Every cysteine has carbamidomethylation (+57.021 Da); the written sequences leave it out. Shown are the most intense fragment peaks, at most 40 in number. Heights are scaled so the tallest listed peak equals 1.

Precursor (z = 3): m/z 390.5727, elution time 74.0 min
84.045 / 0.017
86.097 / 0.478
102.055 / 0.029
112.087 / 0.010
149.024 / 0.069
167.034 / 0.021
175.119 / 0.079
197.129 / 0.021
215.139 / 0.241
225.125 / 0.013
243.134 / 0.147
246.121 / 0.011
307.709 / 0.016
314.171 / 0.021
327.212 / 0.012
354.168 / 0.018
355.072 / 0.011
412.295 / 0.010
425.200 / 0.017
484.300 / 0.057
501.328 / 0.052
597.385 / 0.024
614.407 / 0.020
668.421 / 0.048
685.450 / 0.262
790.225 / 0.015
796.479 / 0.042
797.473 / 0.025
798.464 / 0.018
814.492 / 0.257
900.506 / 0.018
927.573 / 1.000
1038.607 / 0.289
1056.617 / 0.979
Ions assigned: 84.05 E-18 immonium, 86.10 L/I immonium, 102.06 E immonium, 112.09 R-17 immonium, 175.12 y1, 215.14 a2, 225.13 b2-18, 243.13 b2, 307.71 y5(2+), 314.17 IEA internal, 327.21 AVR internal, 484.30 y4-17, 501.33 y4, 597.39 y5-17, 614.41 y5, 668.42 y6-17, 685.45 y6, 796.48 y7-18, 814.49 y7, 927.57 y8, 1038.61 y9-18, 1056.62 y9
Ranking: {"IEIEAIAVRR": 0.99}
Modifications: none | Precursor error: +3.0 ppm | Share of listed intensity explained: 94% | Cleavages seen: 7 of 9 | Measured neutral mass: 1168.696 Da | Residues the ladder does not order: A7-R9

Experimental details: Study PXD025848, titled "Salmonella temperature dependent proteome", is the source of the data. Species of origin: Salmonella enterica subsp. enterica serovar Typhimurium str. 14028S. The study examines how Salmonella Typhimurium adapts its proteome to growth outside the host, combining nutrient-rich (LB) or minimal (PCN) medium with growth temperatures from 8 °C to 37 °C. Whole-cell lysates of wild-type cultures at late-log phase were analysed by label-free quantification, with three biological replicates per condition. Each lower temperature was compared with 37 °C in the same medium. Recorded for this sample: strain: 14028s (NCTC 12023); genotype: wild type; material: whole cell lysate; treatment: growth temperature 20 °C; medium: LB medium. Digestion of the proteins employed trypsin. Instrument | Q Exactive.